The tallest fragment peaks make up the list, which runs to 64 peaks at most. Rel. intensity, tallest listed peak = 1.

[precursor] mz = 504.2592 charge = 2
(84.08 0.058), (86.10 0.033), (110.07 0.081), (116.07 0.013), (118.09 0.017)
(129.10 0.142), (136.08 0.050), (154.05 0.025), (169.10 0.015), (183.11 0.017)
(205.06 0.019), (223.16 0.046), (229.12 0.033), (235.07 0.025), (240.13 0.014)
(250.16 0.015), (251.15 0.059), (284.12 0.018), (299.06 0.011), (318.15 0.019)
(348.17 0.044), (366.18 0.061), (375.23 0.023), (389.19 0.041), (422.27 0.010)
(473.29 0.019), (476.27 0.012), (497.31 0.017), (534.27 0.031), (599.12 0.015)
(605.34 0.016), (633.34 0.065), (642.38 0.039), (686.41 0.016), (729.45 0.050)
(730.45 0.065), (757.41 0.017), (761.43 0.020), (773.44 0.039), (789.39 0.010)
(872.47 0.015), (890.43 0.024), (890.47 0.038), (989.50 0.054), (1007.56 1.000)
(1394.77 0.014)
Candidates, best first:
#1 SM(+15.99)SPIKETV, 0.90
PTMs: oxidation on M2
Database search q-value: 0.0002
Protein: Cell division cycle-associated protein 2 (CDCA2, Q69YH5)
Position in protein: 934-942
Precursor neutral mass: 1006.504 Da
Order not shown by the fragments: S1-M2, P4-I5, K6-E7
Fragment assignments:
(84.08 0.058) <immonium K-NH3>, (86.10 0.033) <immonium L/I>, (110.07 0.081) <unknown>, (116.07 0.013) <unknown>, (118.09 0.017) <y1>
(129.10 0.142) <unknown>, (136.08 0.050) <unknown>, (154.05 0.025) <unknown>, (169.10 0.015) <unknown>, (183.11 0.017) <unknown>
(205.06 0.019) <unknown>, (223.16 0.046) <unknown>, (229.12 0.033) <unknown>, (235.07 0.025) <b2>, (240.13 0.014) <unknown>
(250.16 0.015) <unknown>, (251.15 0.059) <unknown>, (284.12 0.018) <unknown>, (299.06 0.011) <unknown>, (318.15 0.019) <unknown>
(348.17 0.044) <unknown>, (366.18 0.061) <unknown>, (375.23 0.023) <unknown>, (389.19 0.041) <unknown>, (422.27 0.010) <unknown>
(473.29 0.019) <unknown>, (476.27 0.012) <y4>, (497.31 0.017) <unknown>, (534.27 0.031) <unknown>, (599.12 0.015) <unknown>
(605.34 0.016) <unknown>, (633.34 0.065) <unknown>, (642.38 0.039) <unknown>, (686.41 0.016) <y6>, (729.45 0.050) <unknown>
(730.45 0.065) <unknown>, (757.41 0.017) <unknown>, (761.43 0.020) <unknown>, (773.44 0.039) <y7>, (789.39 0.010) <b7>
(872.47 0.015) <unknown>, (890.43 0.024) <b8>, (890.47 0.038) <unknown>, (989.50 0.054) <unknown>, (1007.56 1.000) <unknown>
(1394.77 0.014) <unknown>
Looks chimeric with: HLDPAVKEV, charge 2, m/z 504.28; its peaks: b2 251.15 | b3 366.18 | y3 375.23 | b5 534.27 | b6 633.34 | y6 642.38 | y7 757.41 | b7 761.43 | b8 890.47

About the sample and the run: The material is from Homo sapiens. Recorded for this sample: run type: fraction series; strain: SK-N-MC expressing HLA-A*02:01; material: cells; health: Ewing sarcoma; treatment: untreated; extract: HLA class I peptides (bb7.2 immunoprecipitation); fraction: 4. The samples were not digested with a protease. Instrument = Orbitrap Fusion.